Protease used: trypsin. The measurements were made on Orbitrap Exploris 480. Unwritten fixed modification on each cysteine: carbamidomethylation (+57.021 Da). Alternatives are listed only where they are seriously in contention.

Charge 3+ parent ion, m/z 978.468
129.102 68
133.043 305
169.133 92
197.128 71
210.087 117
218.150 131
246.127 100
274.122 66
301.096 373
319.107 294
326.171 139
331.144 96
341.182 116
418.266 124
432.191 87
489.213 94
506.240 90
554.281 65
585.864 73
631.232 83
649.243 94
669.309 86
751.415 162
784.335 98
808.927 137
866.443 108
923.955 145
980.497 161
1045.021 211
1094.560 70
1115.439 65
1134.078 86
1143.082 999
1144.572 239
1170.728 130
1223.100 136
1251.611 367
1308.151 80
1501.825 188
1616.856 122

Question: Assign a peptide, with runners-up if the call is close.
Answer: ASCLGCPVEIDDN[Deamidated]SEDLRSPLSVSIAK
Chance of being right: 99%

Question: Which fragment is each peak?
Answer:
ion	m/z
y1-H2O	129.102
imm(C(cam))	133.043
int(PV-CO)	169.133
int(PV)	197.128
y2	218.150
int(CL-CO)	246.127
int(CL)	274.122
b3-H2O	301.096
b3	319.107
int(PVE)	326.171
int(CLG)	331.144
y4	418.266
b4	432.191
b5	489.213
int(PVEID)	554.281
y11++	585.864
b6-H2O	631.232
b6	649.243
int(PVEIDD)	669.309
y14++	751.415
y15++	808.927
y16++	866.443
y17++	923.955
y18++	980.497
y19++	1045.021
y20++	1094.560
y21-H2O++	1134.078
y21++	1143.082
y11	1170.728
y22++	1223.100
y23++	1251.611
y24++	1308.151
y14	1501.825
y15	1616.856

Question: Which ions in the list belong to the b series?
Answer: b3, b4, b5 and b6.

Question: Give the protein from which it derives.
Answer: Cystatin kininogen-type domain-containing protein (kng1, A0A8P4KQN8), residues 223 to 249.